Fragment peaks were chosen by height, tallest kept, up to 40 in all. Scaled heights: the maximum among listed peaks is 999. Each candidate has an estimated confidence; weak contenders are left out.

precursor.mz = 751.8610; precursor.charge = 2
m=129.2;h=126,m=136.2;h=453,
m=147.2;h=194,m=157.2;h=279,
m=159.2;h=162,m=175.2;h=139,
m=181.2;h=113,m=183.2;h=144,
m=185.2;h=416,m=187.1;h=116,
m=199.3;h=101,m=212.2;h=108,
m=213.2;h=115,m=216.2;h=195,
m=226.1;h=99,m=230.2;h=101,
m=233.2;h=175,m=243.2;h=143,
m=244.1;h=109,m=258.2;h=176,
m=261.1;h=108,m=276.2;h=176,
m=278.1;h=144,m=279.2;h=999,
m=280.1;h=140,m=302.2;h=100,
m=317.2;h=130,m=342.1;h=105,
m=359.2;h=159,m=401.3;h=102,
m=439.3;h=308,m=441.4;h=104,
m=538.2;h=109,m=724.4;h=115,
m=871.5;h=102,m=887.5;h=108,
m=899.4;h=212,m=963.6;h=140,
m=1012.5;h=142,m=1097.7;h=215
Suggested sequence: LASQTYDWVYEK (very strong, 99%)
Mods: none
Elemental formula: C70H99N15O22
Share of listed intensity explained: 35%
Bonds covered: 6 of 11
Neutral mass: 1501.707 Da
Peptide ends: one end was not made by the enzyme
Residues whose order the peaks leave open: L1-A2, S3-D7
Peak identities: y1-H2O = 129.2; Y immonium = 136.2; y1 = 147.2; a2 = 157.2; W immonium = 159.2; b2 = 185.2; y2-H2O = 258.2; y2 = 276.2; y3 = 439.3; y4 = 538.2; y5 = 724.4

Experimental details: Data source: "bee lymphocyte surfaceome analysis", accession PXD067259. The sample material stems from Apis mellifera. Experimental condition: material: hemocytes; extract: cell-surface tryptic shaving peptides. The enzyme used for digestion was trypsin. Instrument used: Orbitrap Exploris 240. Fragmentation used: HCD. Expect fragment mass errors of up to 0.5 m/z.